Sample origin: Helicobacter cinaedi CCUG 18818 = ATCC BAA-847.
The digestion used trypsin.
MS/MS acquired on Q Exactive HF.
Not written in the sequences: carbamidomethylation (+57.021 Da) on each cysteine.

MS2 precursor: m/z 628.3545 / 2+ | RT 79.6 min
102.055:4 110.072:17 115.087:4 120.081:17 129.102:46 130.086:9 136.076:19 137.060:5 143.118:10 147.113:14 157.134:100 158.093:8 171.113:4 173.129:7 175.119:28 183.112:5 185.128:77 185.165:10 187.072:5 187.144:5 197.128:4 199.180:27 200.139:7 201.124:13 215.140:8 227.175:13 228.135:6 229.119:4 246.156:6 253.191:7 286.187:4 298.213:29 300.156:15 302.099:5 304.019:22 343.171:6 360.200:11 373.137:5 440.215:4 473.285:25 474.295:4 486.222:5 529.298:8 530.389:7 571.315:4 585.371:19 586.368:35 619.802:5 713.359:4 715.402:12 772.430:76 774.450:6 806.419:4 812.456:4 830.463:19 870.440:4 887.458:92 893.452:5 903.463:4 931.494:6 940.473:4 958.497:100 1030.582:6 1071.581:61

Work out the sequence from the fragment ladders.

The precursor at m/z 628.3545, charge 2+, has a neutral mass of 1254.694 Da.

y series, reading in from the C-terminus, initial value water plus a proton (19.018):
y1 175.119: +156.101 = R
y2 246.156: +71.037 = A
y3 360.200: +114.044 = N
y4 473.285: +113.085 = L/I
y5 586.368: +113.083 = L/I
y(n) 772.430: +186.062 = perhaps W, or A + D, or E + G (order unknown)
y(n) 887.458: +115.028 = a mass that would fit D
y(n) 958.497: +71.039 = A
y(n) 1071.581: +113.084 = L/I
Beyond the last y ion, up to the whole peptide (MH+): 184.12 = perhaps A + L/I (order unknown)

b series, reading in from the N-terminus, initial value a proton (1.007):
b2 185.128: +184.121 = perhaps A + L/I (order unknown)
b3 298.213: +113.085 = L/I

Combined: <gap 184.121>LA<gap 115.028><gap 186.062>LLNAR. These steps give only the mass of each gap. Mass does not tell L from I, so L stands for either.

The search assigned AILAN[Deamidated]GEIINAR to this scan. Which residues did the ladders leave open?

AI accounts for the 184.121 gap (calc. 184.121).
N[Deamidated] accounts for the 115.028 gap (calc. 115.027).
GE accounts for the 186.062 gap (calc. 186.064).
Its calculated mass is 1254.693 Da, and the precursor gives 1254.694.

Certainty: 99%
Labelled peaks: {"imm. E": 102.055, "a2": 157.134, "y1-NH3": 158.093, "y1": 175.119, "b2": 185.128, "int(AN[Deamidated])": 187.072, "int(IL-CO)": 199.180, "int(IN-CO)": 200.139, "int(IL)": 227.175, "int(IN)": 228.135, "y2": 246.156, "b3": 298.213, "int(LAN[Deamidated])": 300.156, "int(N[Deamidated]GE)": 302.099, "y3-NH3": 343.171, "y3": 360.200, "int(AN[Deamidated]GE)": 373.137, "y4": 473.285, "y5": 586.368, "y7": 772.430, "y8-NH3": 870.440, "y8": 887.458, "y9": 958.497, "y10": 1071.581}